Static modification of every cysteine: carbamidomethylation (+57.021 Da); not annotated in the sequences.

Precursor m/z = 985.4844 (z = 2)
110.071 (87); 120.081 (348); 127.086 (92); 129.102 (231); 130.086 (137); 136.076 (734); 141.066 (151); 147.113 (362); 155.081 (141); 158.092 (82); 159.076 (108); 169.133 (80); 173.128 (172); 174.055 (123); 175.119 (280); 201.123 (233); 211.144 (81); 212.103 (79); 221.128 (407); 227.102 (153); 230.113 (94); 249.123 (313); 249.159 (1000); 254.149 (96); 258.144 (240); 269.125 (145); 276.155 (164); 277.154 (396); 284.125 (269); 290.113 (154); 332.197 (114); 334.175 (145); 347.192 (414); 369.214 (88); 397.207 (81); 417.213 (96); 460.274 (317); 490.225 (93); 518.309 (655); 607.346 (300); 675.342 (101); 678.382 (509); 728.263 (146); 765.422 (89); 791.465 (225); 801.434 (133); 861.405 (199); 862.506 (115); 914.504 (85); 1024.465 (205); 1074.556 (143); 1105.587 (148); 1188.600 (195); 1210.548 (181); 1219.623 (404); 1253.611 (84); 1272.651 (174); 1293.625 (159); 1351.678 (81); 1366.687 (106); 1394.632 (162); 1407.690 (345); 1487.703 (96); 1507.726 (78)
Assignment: YIGTQGGGMDQAIAFLAEK
Certainty: high
Other possibilities: none
Molecular formula: C87H136N22O28S; Monoisotopic mass: 1968.9615 Da; Precursor error: -3.7 ppm; Share of listed intensity explained: 50%; Cleavages seen: 12 of 18; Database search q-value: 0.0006; Neutral mass: 1968.954 Da; Residues the ladder does not order: Y1-I2, T4-Q5, G6-M9, D10-Q11
Annotation:
147.113	y1+
276.155	y2+
347.192	y3+
460.274	y4+
607.346	y5+
678.382	y6+
791.465	y7+
862.506	y8+
1105.587	y10+
1407.690	y14+
277.154	b2+
334.175	b3+
129.102	y1-H2O+
130.086	y1-NH3+
258.144	y2-H2O+
417.213	b4-H2O+
249.159	a2+
141.066	internal GT-H2O
159.076	internal GT
212.103	internal TQ-H2O
230.113	internal TQ
332.197	internal IAF
120.081	imm F
136.076	imm Y

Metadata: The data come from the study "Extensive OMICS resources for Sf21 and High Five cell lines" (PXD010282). Organisms in this study: Spodoptera frugiperda and Trichoplusia ni. Experimental condition: strain: Sf21; material: cells; extract: tryptic peptides, high pH reversed-phase prefractionated; method: MaxQuant Andromeda peak list, HCD FTMS. Digested with trypsin. Fragment peaks have been charge-reduced to 1+ wherever their charge could be determined.